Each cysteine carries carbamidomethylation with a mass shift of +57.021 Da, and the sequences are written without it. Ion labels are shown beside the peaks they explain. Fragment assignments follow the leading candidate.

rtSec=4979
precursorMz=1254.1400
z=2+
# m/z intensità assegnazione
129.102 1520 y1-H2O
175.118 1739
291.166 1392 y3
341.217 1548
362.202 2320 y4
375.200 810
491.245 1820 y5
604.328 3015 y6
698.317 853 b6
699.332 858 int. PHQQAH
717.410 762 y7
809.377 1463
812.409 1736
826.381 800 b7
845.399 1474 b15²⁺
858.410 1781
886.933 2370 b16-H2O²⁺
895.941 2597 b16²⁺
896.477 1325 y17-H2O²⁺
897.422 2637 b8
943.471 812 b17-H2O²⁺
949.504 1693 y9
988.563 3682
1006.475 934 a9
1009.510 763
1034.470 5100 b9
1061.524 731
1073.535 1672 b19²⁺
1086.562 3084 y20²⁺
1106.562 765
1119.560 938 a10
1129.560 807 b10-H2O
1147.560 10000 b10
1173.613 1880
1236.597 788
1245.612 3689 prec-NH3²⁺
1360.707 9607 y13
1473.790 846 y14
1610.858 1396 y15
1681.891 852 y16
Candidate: SFTPHQQAHIPNSIMTILEASGK (0.99)
PTMs: none; Monoisotopic mass: 2506.2638 Da; Bonds covered: 13 of 22; Residues the ladder does not order: S1-T3, P4-Q6, P11-I14, S21-K23

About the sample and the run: The specimen is from Homo sapiens. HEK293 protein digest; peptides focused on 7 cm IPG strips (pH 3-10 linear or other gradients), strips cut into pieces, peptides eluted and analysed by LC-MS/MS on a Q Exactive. Sample conditions: run type: fraction series; strain: HEK293; material: cells; dose: 1 mg peptide; fraction: 04. The proteins had been digested by trypsin. Method used for fragmentation: HCD.